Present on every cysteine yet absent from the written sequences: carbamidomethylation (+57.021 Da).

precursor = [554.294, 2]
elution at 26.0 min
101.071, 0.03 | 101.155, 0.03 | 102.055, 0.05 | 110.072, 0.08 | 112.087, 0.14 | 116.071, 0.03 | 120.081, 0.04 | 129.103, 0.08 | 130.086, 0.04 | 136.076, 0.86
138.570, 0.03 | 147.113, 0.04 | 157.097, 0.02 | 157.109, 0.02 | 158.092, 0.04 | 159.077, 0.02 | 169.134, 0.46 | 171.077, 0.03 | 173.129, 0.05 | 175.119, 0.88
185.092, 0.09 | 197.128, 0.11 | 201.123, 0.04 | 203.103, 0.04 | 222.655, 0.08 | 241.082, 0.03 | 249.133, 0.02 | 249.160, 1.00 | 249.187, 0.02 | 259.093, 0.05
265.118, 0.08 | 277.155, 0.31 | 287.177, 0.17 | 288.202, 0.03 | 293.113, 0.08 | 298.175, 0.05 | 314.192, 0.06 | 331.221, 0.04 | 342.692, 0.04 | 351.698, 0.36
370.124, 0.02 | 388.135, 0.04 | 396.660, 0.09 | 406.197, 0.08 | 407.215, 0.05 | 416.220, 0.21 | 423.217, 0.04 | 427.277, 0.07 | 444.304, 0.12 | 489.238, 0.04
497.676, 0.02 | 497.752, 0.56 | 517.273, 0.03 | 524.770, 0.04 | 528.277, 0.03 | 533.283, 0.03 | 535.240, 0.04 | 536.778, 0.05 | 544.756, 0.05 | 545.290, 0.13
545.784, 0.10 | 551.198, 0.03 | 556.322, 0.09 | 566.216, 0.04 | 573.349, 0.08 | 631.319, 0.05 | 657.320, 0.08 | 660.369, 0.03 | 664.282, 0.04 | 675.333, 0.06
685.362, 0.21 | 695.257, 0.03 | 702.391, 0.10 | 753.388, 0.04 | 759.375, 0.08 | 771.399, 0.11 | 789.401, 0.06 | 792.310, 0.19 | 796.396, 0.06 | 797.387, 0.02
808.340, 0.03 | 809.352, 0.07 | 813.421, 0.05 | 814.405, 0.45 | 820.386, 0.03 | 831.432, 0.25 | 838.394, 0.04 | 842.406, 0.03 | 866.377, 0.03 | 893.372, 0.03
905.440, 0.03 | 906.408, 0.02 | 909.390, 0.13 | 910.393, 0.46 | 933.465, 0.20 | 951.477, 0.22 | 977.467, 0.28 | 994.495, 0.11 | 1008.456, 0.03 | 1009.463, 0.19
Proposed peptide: EYIEERLR
Confidence in the match: 75%
Precursor neutral mass: 1106.573 Da
Peak labels: 102.055: a1; 112.087: imm R-NH3; 136.076: imm Y; 157.109: y1-H2O; 158.092: y1-NH3; 175.119: y1; 265.118: a2; 287.177: y4^2; 288.202: y2; 293.113: b2; 342.692: y5-H2O^2; 351.698: y5^2; 406.197: b3; 427.277: y3-NH3; 444.304: y3; 528.277: internal-IEER; 535.240: b4; 545.290: parent-H2O^2; 545.784: parent-NH3^2; 556.322: y4-NH3; 573.349: y4; 664.282: b5; 685.362: y5-NH3; 702.391: y5; 820.386: b6; 933.465: b7

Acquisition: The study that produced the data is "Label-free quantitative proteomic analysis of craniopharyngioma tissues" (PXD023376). The biological source of the sample is Homo sapiens. Conditions of this sample: material: tumor tissue; clinical group: adamantinomatous craniopharyngioma. Protein cleavage by trypsin. These are HCD spectra acquired on Q Exactive Plus.